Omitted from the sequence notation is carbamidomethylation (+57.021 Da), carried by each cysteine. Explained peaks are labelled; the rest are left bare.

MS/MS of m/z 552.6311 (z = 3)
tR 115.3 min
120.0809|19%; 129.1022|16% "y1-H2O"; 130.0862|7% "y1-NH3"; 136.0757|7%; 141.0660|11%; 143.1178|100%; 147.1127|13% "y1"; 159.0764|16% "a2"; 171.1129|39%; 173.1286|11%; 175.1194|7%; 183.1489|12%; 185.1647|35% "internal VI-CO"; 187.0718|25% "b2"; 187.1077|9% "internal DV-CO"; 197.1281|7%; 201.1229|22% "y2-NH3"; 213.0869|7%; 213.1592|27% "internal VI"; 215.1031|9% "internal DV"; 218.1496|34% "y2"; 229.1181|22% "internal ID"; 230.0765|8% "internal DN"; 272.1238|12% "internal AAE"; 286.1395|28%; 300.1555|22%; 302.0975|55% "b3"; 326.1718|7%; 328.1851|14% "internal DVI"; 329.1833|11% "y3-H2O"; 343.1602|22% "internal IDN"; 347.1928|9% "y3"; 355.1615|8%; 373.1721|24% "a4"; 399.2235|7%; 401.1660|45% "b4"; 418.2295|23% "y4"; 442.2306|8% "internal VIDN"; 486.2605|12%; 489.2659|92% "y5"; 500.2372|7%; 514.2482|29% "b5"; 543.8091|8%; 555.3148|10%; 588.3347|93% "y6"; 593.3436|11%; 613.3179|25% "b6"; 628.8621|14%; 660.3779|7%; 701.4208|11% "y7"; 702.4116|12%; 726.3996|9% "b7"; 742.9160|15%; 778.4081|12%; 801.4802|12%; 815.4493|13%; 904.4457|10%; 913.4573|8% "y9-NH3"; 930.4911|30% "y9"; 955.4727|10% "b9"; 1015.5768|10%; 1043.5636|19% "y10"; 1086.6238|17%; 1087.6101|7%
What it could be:
1. ADDVIVIDNLVAAEAK, 0.99
Modifications: none
Chemical formula: C72H122N18O26
Measured neutral mass: 1654.871 Da
Residues the ladder does not order: A1-D2, D8-N9
Likely interfering peptide: GIDLAVADVVKDLQAK, charge 3, m/z 552.32; its peaks: b2 171.1129, b3 286.1395, b4 399.2235, y6 702.4116, y7 801.4802, y9 1015.5768

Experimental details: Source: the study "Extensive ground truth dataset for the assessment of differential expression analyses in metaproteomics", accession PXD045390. Cleavage enzyme: trypsin. Tandem mass spectra were obtained on Orbitrap Exploris 480 by means of HCD fragmentation.